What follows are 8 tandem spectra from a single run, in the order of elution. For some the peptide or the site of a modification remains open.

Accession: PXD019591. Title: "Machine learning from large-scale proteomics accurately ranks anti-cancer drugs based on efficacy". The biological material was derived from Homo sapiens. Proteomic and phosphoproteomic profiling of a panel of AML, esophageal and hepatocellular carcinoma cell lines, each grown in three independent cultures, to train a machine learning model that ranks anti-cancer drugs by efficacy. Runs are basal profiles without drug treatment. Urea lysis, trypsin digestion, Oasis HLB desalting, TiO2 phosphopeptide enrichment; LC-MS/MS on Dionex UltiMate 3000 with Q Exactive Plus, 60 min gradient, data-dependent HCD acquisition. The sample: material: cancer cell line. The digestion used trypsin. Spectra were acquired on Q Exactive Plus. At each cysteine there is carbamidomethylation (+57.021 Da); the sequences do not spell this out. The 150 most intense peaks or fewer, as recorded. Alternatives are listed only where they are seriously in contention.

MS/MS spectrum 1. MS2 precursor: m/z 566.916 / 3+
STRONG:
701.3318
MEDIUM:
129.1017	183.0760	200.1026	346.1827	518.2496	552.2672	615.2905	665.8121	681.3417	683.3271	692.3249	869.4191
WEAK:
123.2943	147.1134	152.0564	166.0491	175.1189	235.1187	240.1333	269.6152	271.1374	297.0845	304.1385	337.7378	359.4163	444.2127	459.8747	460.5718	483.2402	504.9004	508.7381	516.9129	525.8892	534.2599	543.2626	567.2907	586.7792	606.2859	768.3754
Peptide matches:
- AQATGS(+79.97)PHTSPTHGGGR (prob. 99%)
Ion assignments: y1+ (175.1189); b2-NH3+ (183.0760); b2+ (200.1026); PH internal (235.1187); b3+ (271.1374); y4+ (346.1827); y5+ (483.2402); p-H3PO4+++ (534.2599); y11-H2O++ (543.2626); y11++ (552.2672); y12-H3PO4++ (586.7792); y13-H3PO4++ (615.2905); y14-H3PO4++ (665.8121); y7+ (681.3417); y15-H3PO4++ (701.3318); y8+ (768.3754); y9+ (869.4191)

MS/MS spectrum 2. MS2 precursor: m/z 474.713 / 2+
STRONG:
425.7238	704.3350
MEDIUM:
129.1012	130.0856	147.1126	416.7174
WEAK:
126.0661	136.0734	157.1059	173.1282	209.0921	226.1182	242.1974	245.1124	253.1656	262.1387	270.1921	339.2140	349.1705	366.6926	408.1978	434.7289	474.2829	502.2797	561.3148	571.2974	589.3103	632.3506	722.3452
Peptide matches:
- RLS(+79.97)YSDK (prob. 98%)
Ion assignments: y1-H2O+ (129.1012); y1-NH3+ (130.0856); immonium Y (136.0734); y1+ (147.1126); a2+ (242.1974); y2-NH3+ (245.1124); b2-NH3+ (253.1656); y2+ (262.1387); b2+ (270.1921); b3-H3PO4+ (339.2140); y3+ (349.1705); p-H3PO4++ (425.7238); b4-H3PO4+ (502.2797); b5-H3PO4+ (589.3103); b6-H3PO4+ (704.3350)

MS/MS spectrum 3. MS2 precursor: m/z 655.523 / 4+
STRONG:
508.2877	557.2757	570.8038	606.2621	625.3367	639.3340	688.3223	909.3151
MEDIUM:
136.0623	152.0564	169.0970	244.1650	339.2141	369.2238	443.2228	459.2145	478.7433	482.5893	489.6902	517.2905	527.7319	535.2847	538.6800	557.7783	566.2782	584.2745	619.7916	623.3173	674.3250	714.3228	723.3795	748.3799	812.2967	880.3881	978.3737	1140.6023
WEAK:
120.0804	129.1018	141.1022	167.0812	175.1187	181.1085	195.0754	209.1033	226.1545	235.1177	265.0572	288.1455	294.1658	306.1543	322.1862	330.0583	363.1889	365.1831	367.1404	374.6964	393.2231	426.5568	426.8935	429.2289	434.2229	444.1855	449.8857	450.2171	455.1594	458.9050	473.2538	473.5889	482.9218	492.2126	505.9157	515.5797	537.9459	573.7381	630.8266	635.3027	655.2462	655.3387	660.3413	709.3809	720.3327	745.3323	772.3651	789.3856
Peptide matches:
- RHS(+79.97)ASNLHALAHPAPS(+79.97)PGSCS(+79.97)PK (prob. 70%)
- RHSAS(+79.97)NLHALAHPAPS(+79.97)PGSCS(+79.97)PK (prob. 20%)
- RHS(+79.97)ASNLHALAHPAPS(+79.97)PGS(+79.97)CSPK (prob. 5%)
The peaks do not settle the modification site.
Ion assignments under the best match: y1-H2O+ (129.1018); PA-CO internal (141.1022); PA internal (169.0970); HA-CO internal (181.1085); HA internal (209.1033); y2-H2O+ (226.1545); HP internal (235.1177); y2+ (244.1650); PS(+79.97) internal (265.0572); b2+ (294.1658); AHP internal (306.1543); LHA internal (322.1862); b3-H3PO4+ (363.1889); b6++ (367.1404); b7-H3PO4++ (374.6964); HALA internal (393.2231); b4-H3PO4+ (434.2229); b8-H3PO4++ (443.2228); b12+++ (459.2145); b9-H3PO4++ (478.7433); y9-H3PO4++ (489.6902); b8++ (492.2126); b9++ (527.7319); b10-H3PO4++ (535.2847); y9++ (538.6800); b11-H3PO4++ (570.8038); y11-H3PO4++ (573.7381); b10++ (584.2745); b11++ (619.7916); b6-H3PO4+ (635.3027); b12-H3PO4++ (639.3340); b12++ (688.3223); y7-H3PO4+ (714.3228); b14-H3PO4++ (723.3795); b7-H3PO4+ (748.3799); b14++ (772.3651); y7+ (812.2967); y9-H3PO4+ (978.3737); b11-H3PO4+ (1140.6023)

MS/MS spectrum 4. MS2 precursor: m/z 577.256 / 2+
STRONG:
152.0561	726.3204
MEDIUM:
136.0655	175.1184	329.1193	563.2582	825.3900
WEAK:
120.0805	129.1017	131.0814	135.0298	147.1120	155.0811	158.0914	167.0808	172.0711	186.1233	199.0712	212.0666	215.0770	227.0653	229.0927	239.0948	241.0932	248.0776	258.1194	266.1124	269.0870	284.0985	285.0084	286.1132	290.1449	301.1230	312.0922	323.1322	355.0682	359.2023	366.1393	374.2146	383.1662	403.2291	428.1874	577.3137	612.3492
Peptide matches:
- (+43.01)-GNNVYCLDR (prob. 85%)
- none of these (prob. 15%)
Ion assignments: y1-NH3+ (158.0914); y1+ (175.1184); b2+ (215.0770); NN internal (229.0927); y2+ (290.1449); a3+ (301.1230); b3-NH3+ (312.0922); b3+ (329.1193); y3+ (403.2291); b4+ (428.1874); y4+ (563.2582); y5+ (726.3204); y6+ (825.3900)

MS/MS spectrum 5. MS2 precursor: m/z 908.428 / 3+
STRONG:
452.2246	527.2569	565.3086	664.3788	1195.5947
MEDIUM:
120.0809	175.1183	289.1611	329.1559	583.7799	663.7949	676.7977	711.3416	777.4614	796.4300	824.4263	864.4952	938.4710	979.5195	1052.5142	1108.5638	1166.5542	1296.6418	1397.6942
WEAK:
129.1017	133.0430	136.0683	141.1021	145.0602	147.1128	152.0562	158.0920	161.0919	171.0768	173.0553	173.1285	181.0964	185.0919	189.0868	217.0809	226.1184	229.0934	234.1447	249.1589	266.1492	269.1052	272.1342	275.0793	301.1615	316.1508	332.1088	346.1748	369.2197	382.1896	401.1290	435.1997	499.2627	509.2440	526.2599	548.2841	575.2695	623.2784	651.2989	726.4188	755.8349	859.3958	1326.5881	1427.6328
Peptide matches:
- (+43.01)-ERPTPSLNNNCTTSEDSLVLYNR (prob. 90%)
Ion assignments: immonium C(cam) (133.0430); a1+ (145.0602); y1-NH3+ (158.0920); TS-CO internal (161.0919); TS-H2O internal (171.0768); b1+ (173.0553); y1+ (175.1183); PS internal (185.0919); TS internal (189.0868); SE internal (217.0809); NN internal (229.0934); y2-NH3+ (272.1342); NC internal (275.0793); y2+ (289.1611); a2+ (301.1615); DSL internal (316.1508); b2+ (329.1559); SED internal (332.1088); y3-NH3+ (435.1997); y3+ (452.2246); a4+ (499.2627); b4-H2O+ (509.2440); PSLNN internal (526.2599); b4+ (527.2569); y4-NH3+ (548.2841); y4+ (565.3086); b10-NH3++ (575.2695); b10++ (583.7799); b11++ (663.7949); y5+ (664.3788); b6+ (711.3416); b13-H2O++ (755.8349); y6+ (777.4614); a7+ (796.4300); b7+ (824.4263); y7+ (864.4952); b8+ (938.4710); y8+ (979.5195); b9+ (1052.5142); y9+ (1108.5638); b10+ (1166.5542); y10+ (1195.5947); y11+ (1296.6418); b11+ (1326.5881); y12+ (1397.6942); b12+ (1427.6328)

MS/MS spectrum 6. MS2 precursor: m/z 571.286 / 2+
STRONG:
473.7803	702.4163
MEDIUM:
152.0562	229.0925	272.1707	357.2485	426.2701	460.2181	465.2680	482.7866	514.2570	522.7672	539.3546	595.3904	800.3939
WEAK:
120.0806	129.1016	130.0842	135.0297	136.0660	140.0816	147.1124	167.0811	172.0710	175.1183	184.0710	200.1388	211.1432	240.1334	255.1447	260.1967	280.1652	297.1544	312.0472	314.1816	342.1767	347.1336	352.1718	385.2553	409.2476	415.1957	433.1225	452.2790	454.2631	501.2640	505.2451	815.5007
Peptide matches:
- GGNIYIS(+79.97)PLK (prob. 99%)
Ion assignments: y1-H2O+ (129.1016); y1-NH3+ (130.0842); y1+ (147.1124); b3+ (229.0925); y2+ (260.1967); a4+ (314.1816); b4+ (342.1767); y3+ (357.2485); y4-H3PO4+ (426.2701); y5-H3PO4+ (539.3546); y6-H3PO4+ (702.4163); y6+ (800.3939); y7-H3PO4+ (815.5007)

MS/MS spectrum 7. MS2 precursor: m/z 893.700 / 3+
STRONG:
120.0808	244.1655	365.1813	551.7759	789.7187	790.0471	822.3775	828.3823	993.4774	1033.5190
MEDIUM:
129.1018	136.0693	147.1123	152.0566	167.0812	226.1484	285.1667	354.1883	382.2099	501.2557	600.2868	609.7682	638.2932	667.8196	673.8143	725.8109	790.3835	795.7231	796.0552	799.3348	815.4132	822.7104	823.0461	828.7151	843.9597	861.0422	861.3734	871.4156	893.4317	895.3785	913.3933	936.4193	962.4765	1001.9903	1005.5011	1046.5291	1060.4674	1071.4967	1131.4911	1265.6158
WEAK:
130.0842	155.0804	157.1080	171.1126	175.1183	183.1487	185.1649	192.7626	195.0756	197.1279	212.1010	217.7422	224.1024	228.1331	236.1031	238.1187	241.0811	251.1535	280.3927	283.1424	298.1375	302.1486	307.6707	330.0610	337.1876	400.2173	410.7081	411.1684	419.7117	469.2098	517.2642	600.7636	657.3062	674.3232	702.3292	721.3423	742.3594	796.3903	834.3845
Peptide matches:
- RQS(+79.97)FGGSLFAYS(+79.97)PGGAHGMLSS(+79.97)PK (prob. 65%)
- RQS(+79.97)FGGSLFAY(+79.97)SPGGAHGMLSS(+79.97)PK (prob. 15%)
- RQS(+79.97)FGGSLFAYS(+79.97)PGGAHGMLS(+79.97)SPK (prob. 10%)
The peaks do not settle the modification site.
Ion assignments under the best match: immonium F (120.0808); y1-H2O+ (129.1018); y1-NH3+ (130.0842); y1+ (147.1123); PGG internal (212.1010); y2+ (244.1655); PGGA internal (283.1424); b2+ (285.1667); b3-H3PO4+ (354.1883); y4-H3PO4+ (400.2173); y3+ (411.1684); y8-H3PO4++ (419.7117); b4-H3PO4+ (501.2557); b10-H3PO4++ (517.2642); y12-H2O++ (600.7636); y12++ (609.7682); b7-H3PO4+ (702.3292); y14-H3PO4++ (725.8109); y7+ (799.3348); b8-H3PO4+ (815.4132); p-H3PO4+++ (861.0422); p-H3PO4+++ 13C (861.3734); b8-H2O+ (895.3785); b8+ (913.3933); y8+ (936.4193); b9-H3PO4+ (962.4765); b10-H3PO4+ (1033.5190); b9+ (1060.4674); b10+ (1131.4911)

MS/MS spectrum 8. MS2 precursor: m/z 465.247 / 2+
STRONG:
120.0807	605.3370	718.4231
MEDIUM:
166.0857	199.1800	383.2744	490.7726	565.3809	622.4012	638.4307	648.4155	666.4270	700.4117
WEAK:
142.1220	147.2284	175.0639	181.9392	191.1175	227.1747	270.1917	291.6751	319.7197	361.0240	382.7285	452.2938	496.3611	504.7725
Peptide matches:
- ILRLS(+79.97)TF (prob. 90%)
- ILRLST(+79.97)F (prob. 5%)
The peaks do not settle the modification site.
Ion assignments under the best match: immonium F (120.0807); y1+ (166.0857); a2+ (199.1800); b2+ (227.1747); LR internal (270.1917); b3+ (383.2744); b4+ (496.3611); b5-H3PO4+ (565.3809); y5-H3PO4+ (605.3370); b6-H3PO4+ (666.4270); y6-H3PO4+ (718.4231)